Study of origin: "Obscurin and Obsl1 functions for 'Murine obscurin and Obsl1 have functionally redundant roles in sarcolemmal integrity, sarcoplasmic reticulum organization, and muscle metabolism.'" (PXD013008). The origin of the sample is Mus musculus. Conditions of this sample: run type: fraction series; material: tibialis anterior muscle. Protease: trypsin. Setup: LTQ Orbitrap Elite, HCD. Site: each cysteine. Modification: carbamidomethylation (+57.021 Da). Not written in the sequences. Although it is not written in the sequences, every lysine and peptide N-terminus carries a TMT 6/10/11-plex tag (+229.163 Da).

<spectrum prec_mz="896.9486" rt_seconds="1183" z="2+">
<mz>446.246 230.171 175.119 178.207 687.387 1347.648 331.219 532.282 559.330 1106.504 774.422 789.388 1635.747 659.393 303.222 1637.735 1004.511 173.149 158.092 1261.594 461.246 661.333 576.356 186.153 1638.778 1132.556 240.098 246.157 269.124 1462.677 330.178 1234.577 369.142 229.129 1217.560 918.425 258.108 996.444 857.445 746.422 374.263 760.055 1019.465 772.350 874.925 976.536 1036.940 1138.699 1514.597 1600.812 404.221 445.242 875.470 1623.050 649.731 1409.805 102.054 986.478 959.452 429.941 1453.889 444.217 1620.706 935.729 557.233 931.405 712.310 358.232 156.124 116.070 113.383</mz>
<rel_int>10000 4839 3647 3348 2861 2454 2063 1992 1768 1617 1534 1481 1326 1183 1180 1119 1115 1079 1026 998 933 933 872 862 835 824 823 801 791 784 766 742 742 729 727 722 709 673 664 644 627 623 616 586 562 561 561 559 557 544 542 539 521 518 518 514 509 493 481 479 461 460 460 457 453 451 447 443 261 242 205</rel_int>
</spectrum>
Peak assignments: immonium E = 102.054 | y1-NH3 = 158.092 | y1 = 175.119 | y2-NH3 = 229.129 | cleaved tag = 230.171 | internal EQ-H2O = 240.098 | y2 = 246.157 | internal EQ = 258.108 | a1 = 303.222 | y3-NH3 = 330.178 | b1 = 331.219 | y4 = 404.221 | y5-NH3 = 444.217 | b2 = 446.246 | y5 = 461.246 | y6 = 532.282 | b3 = 559.330 | a4 = 659.393 | y7 = 661.333 | b4 = 687.387 | a5 = 746.422 | y8-NH3 = 772.350 | b5 = 774.422 | y8 = 789.388 | b6-H2O = 857.445 | b6 = 875.470 | y9 = 918.425 | b7 = 1004.511 | y10 = 1019.465 | y11 = 1106.504 | b8 = 1132.556 | y12-NH3 = 1217.560 | y12 = 1234.577 | b9 = 1261.594 | y13 = 1347.648 | y14 = 1462.677
Top hit: TDLQSTEQEAGGTAR
ID confidence: 99%
Molecular formula: C69[13C]4H122N21[15N]O30; Monoisotopic mass: 1791.8802 Da; Precursor error: +1.4 ppm; Matched intensity: 69%; Protein: Obscurin (Obscn, A2AAJ9); Protein positions: 5017-5031; Order not fixed by the main ion series: G12-T13